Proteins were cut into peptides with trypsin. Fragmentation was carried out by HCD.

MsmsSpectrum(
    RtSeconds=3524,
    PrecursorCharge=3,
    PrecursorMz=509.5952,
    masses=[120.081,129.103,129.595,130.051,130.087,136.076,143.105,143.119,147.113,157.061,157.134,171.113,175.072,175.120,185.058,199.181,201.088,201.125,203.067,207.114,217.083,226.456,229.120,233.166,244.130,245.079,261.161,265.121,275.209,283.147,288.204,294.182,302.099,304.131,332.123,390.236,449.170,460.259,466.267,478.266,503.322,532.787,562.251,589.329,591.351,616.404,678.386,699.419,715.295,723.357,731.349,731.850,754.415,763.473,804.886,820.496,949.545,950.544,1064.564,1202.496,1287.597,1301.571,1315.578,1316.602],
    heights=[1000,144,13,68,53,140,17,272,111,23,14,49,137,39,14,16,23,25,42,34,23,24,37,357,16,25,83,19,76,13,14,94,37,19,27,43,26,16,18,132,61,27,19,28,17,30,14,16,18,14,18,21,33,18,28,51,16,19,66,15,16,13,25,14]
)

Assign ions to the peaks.
147.113 (y(1) +K), 275.209 (y(2) +K), 390.236 (y(3) +D), 503.322 (y(4) +L), 616.404 (y(5) +I), 763.473 (y(6) +F), 820.496 (y(7) +G), 949.545 (y(8) +E), 1064.564 (y(9) +D), 532.787 (y(9)²⁺), 589.329 (y(10)²⁺ +L), 203.067 (b(2) +DS), 129.103 (y(1)-H2O), 130.087 (y(1)-NH3), 129.595 (y(2)-NH3²⁺), 466.267 (y(8)-H2O²⁺), 185.058 (b(2)-H2O), 332.123 (b(3)-H2O), 175.072 (a(2)), 201.125 (internal LD-CO), 217.083 (internal DE-CO), 229.120 (internal LD), 233.166 (internal FL-CO), 244.130 (internal DK), 245.079 (internal DE), 261.161 (internal FL), 302.099 (internal DEG), 449.170 (internal DEGF), 120.081 (Imm-F)

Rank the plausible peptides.
1. DSFLDEGFILDKK (prob. 0.99)